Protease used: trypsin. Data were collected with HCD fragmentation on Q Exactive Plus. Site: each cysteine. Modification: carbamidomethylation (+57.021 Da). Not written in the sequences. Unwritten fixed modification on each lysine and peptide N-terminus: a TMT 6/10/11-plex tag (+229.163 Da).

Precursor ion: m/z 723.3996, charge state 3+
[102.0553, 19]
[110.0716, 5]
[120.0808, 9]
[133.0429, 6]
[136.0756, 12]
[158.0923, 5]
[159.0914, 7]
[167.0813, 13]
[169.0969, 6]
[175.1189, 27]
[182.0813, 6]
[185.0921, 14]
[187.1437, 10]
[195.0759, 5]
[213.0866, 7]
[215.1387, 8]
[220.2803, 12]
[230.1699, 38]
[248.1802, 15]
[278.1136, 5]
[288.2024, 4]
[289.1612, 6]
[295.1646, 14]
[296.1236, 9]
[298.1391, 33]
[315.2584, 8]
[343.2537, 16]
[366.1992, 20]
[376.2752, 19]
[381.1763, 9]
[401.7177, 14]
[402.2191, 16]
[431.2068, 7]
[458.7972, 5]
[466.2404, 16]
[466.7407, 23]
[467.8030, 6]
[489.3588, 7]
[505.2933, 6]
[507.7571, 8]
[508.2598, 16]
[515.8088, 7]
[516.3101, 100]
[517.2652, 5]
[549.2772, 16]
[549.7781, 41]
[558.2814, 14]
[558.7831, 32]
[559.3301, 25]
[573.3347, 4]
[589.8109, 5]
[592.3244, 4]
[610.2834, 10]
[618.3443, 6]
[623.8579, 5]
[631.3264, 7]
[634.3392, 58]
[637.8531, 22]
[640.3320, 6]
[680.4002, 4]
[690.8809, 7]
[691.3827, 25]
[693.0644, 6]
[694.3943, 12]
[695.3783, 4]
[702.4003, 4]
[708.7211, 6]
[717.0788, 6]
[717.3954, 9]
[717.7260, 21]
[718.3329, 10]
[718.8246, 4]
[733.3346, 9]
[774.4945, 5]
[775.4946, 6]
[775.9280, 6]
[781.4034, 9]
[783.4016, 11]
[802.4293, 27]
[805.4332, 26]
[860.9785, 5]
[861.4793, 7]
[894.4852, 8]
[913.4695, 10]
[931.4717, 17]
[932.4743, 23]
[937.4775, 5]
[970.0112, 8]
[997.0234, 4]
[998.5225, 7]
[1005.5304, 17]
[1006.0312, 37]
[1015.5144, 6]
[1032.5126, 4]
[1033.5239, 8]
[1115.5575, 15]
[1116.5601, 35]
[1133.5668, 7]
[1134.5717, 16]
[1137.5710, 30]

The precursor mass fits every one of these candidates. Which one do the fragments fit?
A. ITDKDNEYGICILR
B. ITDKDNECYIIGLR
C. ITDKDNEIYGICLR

Option C.

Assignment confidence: near certain
Ion assignments: b5++ at 516.3101, intact tag at 230.1699, y9+ at 1137.5710, y1+ at 175.1189, y11++ at 805.4332, b3+ at 559.3301, b12-NH3++ at 932.4743, b7++ at 637.8531, precursor-NH3+++ at 717.7260, E immonium at 102.0553, b1+ at 343.2537, b8++ at 694.3943, Y immonium at 136.0756, y13++ at 913.4695, precursor-H2O+++ at 717.3954, y6+ at 781.4034, a1+ at 315.2584, y7+ at 894.4852, b11++ 13C at 861.4793, y3-NH3+ at 431.2068, y5+ at 618.3443, b9++ at 775.9280, C(cam) immonium at 133.0429, b4++ at 458.7972, b11++ at 860.9785, y1-NH3+ at 158.0923, b6++ at 573.3347, y2+ at 288.2024